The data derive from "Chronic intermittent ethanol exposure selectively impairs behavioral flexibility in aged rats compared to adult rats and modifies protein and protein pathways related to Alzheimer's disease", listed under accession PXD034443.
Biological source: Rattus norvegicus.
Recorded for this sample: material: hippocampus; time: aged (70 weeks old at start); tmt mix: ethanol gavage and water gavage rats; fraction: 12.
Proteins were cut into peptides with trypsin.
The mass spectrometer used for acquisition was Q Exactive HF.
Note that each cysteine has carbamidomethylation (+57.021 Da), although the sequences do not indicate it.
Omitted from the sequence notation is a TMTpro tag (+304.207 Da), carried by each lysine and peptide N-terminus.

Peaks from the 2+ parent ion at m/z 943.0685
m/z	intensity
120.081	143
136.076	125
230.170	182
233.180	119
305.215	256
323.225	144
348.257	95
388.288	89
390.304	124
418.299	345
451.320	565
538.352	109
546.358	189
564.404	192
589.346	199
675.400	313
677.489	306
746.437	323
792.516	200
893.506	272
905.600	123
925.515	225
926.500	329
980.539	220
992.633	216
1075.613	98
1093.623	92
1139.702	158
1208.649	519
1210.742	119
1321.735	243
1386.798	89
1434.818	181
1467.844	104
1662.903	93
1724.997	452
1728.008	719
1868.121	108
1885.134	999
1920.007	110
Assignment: LQEAFSLDLLK (prob. 99%)
Chemical formula: C75[13C]14H147N15[15N]4O24
Mass error: +0.4 ppm
Bond coverage: 10 of 10
Protein match: Large ribosomal subunit protein mL44 (Mrpl44, A6JW80)
Protein's organism: Rattus norvegicus
Interpreted peaks:
120.081	143	imm. F
136.076	125	?
230.170	182	?
233.180	119	?
305.215	256	cleaved tag
323.225	144	?
348.257	95	?
388.288	89	?
390.304	124	a1
418.299	345	b1
451.320	565	y1
538.352	109	?
546.358	189	b2
564.404	192	y2
589.346	199	?
675.400	313	b3
677.489	306	y3
746.437	323	b4
792.516	200	y4
893.506	272	b5
905.600	123	y5
925.515	225	?
926.500	329	?
980.539	220	b6
992.633	216	y6
1075.613	98	b7-H2O
1093.623	92	b7
1139.702	158	y7
1208.649	519	b8
1210.742	119	y8
1321.735	243	b9
1386.798	89	?
1434.818	181	b10
1467.844	104	y10
1662.903	93	?
1724.997	452	?
1728.008	719	?
1868.121	108	?
1885.134	999	prec
1920.007	110	?